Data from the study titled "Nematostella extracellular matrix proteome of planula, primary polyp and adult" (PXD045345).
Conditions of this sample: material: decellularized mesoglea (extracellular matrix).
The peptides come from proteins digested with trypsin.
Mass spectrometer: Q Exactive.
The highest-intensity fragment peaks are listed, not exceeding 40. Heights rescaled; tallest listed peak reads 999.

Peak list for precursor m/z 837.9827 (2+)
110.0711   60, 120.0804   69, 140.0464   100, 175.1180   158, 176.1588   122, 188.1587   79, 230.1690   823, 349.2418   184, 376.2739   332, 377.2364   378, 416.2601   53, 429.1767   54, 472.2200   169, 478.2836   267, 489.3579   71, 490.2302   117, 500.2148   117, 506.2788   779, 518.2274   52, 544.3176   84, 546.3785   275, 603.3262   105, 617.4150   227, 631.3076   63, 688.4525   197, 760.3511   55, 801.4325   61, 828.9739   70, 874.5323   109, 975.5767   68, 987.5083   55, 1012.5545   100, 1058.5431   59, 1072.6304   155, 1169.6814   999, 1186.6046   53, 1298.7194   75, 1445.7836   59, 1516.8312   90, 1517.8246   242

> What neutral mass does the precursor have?
Subtract 1.00728 from the m/z and multiply the result by 2: 1673.951 Da.

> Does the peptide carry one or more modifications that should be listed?
Affirmative: a TMT 6/10/11-plex tag on the N-terminus and a TMT 6/10/11-plex tag on K11.

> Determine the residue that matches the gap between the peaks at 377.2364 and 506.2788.
Spacing 129.0424 -> glutamate (E), residue mass 129.0426.

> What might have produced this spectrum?
[TMT6plex]-FEPPTWAAGLK[TMT6plex]
P(correct): 0.99
Next best: none in contention

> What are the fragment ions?
1169.6814: y9
230.1690: cleaved tag
506.2788: b2
377.2364: b1
376.2739: y1
546.3785: y3
478.2836: a2
617.4150: y4
688.4525: y5
349.2418: a1
1072.6304: y8
874.5323: y6
603.3262: b3
1298.7194: y10
489.3579: y2
828.9739: parent-H2O++
120.0804: imm F
975.5767: y7
801.4325: b5
1058.5431: b7
987.5083: b6
1186.6046: b9

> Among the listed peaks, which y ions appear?
y1, y2, y3, y4, y5, y6, y7, y8, y9 and y10.

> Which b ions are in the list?
b1, b2, b3, b5, b6, b7 and b9.